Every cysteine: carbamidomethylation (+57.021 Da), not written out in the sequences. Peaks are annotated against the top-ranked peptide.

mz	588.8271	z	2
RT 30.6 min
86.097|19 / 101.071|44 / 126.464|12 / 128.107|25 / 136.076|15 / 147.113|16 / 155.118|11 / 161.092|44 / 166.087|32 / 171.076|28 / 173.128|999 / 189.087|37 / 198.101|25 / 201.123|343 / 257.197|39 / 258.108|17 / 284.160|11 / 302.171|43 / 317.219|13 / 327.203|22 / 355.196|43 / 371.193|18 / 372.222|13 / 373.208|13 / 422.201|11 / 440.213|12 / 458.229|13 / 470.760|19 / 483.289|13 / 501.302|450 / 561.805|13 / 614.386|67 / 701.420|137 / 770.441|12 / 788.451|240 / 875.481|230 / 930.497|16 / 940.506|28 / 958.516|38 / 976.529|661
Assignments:
a2: 173.128
y10: 976.529
y5: 501.302
b2: 201.123
y8: 788.451
y9: 875.481
y7: 701.420
y6: 614.386
internal TS-CO: 161.092
b3: 302.171
internal LPSG: 355.196
y10-H2O: 958.516
internal TS: 189.087
internal TS-H2O: 171.076
L/I immonium: 86.097
b4-H2O: 371.193
y1: 147.113
y3: 317.219
b5-H2O: 458.229
y5-H2O: 483.289
y8-H2O: 770.441
b3-H2O: 284.160
Assignment: TVTSSSLPSGLK
Est. probability: 99%
Modifications: none; Calculated mass: 1175.6398 Da; Intensity explained: 90%; Source protein: NEDD8-activating enzyme E1 regulatory subunit (SMACR_03792, A0A8S9A5Z7); Location: 290-301; Observed mass: 1175.640 Da

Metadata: The analysed material came from Sordaria macrospora. Proteins were proteolysed with trypsin.